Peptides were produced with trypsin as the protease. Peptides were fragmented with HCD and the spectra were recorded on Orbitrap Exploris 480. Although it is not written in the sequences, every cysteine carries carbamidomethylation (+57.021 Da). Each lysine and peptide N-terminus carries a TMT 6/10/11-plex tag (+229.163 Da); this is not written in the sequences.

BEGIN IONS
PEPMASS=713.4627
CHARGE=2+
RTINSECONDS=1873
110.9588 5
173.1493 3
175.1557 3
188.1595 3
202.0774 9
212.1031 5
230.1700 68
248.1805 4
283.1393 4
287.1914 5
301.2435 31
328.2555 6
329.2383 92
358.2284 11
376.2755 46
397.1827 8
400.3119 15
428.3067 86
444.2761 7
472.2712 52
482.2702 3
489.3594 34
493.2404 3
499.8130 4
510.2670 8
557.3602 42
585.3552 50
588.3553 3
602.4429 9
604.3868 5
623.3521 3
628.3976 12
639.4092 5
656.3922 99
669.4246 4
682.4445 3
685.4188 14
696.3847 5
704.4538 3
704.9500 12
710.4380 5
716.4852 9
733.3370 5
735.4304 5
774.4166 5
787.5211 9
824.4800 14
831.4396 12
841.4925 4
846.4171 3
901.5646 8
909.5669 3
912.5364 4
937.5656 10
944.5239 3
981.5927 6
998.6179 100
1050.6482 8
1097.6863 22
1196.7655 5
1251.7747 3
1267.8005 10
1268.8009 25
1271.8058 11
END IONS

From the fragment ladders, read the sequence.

The precursor, m/z 713.4627 with charge state 2+, has neutral mass 1424.911 Da.

y series read C-terminus first; origin at water plus a proton (19.018):
y1 376.2755: +357.2577 = K(+229.16)
y2 489.3594: +113.0839 = L/I
y3 602.4429: +113.0835 = L/I
y4 716.4852: +114.0423 = N
y5 787.5211: +71.0359 = A
y6 901.5646: +114.0435 = N
y7 998.6179: +97.0533 = P
y8 1097.6863: +99.0684 = V
The last y ion falls 328.23 short of MH+, which corresponds to V with the terminal +229.16

b series read N-terminus first; origin at a proton (1.007):
b1 329.2383: +328.2310 = V with the terminal +229.16
b2 428.3067: +99.0684 = V
b? 710.4380: +282.1313 = a gap (residues unknown)
b? 824.4800: +114.0420 = N
b? 937.5656: +113.0856 = L/I
b? 1050.6482: +113.0826 = L/I
Mass difference, last b ion to MH+ minus H2O: 357.26 = K(+229.16)

The matching sequence is VVPNANIIK, which has a calculated mass of 1424.912 Da. The ladders do not distinguish L from I.

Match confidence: secure
Matched peaks: [(376.2755, "y1 +K"), (489.3594, "y2 +I"), (602.4429, "y3 +I"), (716.4852, "y4 +N"), (787.5211, "y5 +A"), (901.5646, "y6 +N"), (998.6179, "y7 +P"), (499.8130, "y7^2"), (1097.6863, "y8 +V"), (329.2383, "b1 +V"), (428.3067, "b2 +V"), (710.4380, "b5 +PNA"), (824.4800, "b6 +N"), (937.5656, "b7 +I"), (1050.6482, "b8 +I"), (981.5927, "y7-NH3"), (301.2435, "a1"), (400.3119, "a2"), (682.4445, "a5"), (909.5669, "a7"), (704.4538, "p-H2O^2"), (704.9500, "p-NH3^2"), (212.1031, "int. PN"), (283.1393, "int. PNA"), (397.1827, "int. PNAN"), (510.2670, "int. PNANI"), (623.3521, "int. PNANII"), (230.1700, "tag ion")]